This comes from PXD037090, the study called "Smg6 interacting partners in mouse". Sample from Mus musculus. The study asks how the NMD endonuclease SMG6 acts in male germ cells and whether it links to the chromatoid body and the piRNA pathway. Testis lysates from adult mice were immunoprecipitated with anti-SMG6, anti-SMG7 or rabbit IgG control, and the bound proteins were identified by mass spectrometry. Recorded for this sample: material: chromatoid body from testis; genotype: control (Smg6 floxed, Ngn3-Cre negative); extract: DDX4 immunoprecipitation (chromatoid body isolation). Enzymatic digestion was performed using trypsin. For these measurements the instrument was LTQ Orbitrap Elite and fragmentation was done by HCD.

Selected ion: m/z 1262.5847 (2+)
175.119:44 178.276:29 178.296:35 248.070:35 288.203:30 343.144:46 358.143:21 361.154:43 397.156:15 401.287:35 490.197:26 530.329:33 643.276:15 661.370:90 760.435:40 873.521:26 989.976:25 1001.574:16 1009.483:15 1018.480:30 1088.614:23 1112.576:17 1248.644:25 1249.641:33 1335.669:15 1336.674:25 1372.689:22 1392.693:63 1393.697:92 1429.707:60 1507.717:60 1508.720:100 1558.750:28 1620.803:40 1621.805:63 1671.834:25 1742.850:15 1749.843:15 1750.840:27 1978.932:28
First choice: C[+57.0215]SLEGPMELN[+0.9840]GSC[+57.0215]SQLVMELLR (0.98)
Formula: C103H174N28O37S4
Error: +2.8 ppm
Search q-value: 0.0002
Source protein: Tudor domain-containing protein 1 (Tdrd1, Q99MV1)
Residues: 1047-1068
Taxon: Mus musculus
Observed mass: 2523.155 Da
Order not shown by the fragments: C1-S2, G5-M7
Labelled peaks:
ion	m/z
y1+	175.119
y2+	288.203
y3+	401.287
y4+	530.329
y5+	661.370
y6+	760.435
y7+	873.521
y8+	1001.574
y9+	1088.614
y10+	1248.644
y11+	1335.669
y12+	1392.693
y13+	1507.717
y14+	1620.803
y15+	1749.843
b2+	248.070
b3+	361.154
b4+	490.197
y18-NH3++	1009.483
b3-H2O+	343.144
internal PME	358.143
internal PMELN[+0.9840]G	643.276
y10+ isotope	1249.641
y12+ isotope	1393.697
y13+ isotope	1508.720
y14+ isotope	1621.805
y15+ isotope	1750.840